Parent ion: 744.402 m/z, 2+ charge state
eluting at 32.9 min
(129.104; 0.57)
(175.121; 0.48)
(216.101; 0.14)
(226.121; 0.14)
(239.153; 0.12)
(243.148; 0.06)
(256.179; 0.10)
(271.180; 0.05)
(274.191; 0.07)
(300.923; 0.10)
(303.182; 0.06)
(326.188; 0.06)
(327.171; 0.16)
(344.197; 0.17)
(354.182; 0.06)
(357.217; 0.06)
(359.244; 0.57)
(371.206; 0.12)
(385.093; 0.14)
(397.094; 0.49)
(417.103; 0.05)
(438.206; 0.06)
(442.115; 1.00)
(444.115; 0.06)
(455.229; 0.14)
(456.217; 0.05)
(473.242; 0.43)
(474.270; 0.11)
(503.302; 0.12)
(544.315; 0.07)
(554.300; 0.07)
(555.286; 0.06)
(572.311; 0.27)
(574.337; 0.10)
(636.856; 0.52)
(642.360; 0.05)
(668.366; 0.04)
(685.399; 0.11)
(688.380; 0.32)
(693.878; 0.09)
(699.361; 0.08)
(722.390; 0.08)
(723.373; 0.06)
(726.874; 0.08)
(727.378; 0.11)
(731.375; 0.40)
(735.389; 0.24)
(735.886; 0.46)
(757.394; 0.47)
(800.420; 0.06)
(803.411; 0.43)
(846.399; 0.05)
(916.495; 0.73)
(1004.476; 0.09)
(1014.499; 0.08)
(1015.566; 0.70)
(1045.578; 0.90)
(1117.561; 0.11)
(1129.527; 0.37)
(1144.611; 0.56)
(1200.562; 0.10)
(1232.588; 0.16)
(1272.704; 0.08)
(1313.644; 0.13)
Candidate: TNKEVLDNASLQR (almost certain)
Modified residues: none
Matched intensity: 49%
Bonds covered: 11 of 12
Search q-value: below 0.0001
Species: Leuconostoc gelidum
Residues the ladder does not order: S10-L11
Explained peaks:
175.121 y1
216.101 b2
243.148 int NK
303.182 y2
326.188 b3-18
327.171 b3-17
344.197 b3
357.217 int KEV
455.229 b4-18
456.217 b4-17
473.242 b4
503.302 y4
544.315 a5
554.300 b5-18
555.286 b5-17
572.311 b5
574.337 y5
636.856 y11(2+)
668.366 b6-17
685.399 b6
688.380 y6
693.878 y12(2+)
735.389 precursor-18(2+)
735.886 precursor-17(2+)
800.420 b7
803.411 y7
916.495 y8
1015.566 y9
1144.611 y10
1272.704 y11
Probable co-eluting peptide: VRDLSADQEDAIR (2+, m/z 744.39): b2 256.179, y3 359.244, b3 371.206, y4 474.270, b6 642.360, y6 731.375, b7 757.394, y9 1004.476, b9 1014.499, y10 1117.561, b10 1129.527, b11 1200.562, y11 1232.588, b12 1313.644

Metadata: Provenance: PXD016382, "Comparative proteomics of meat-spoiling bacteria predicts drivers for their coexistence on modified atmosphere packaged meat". Recorded for this sample: material: bacterial cells; medium: meat simulation medium; time: exponential growth phase. Protease for the digest: trypsin. Run on Q Exactive HF-X, fragmented with HCD.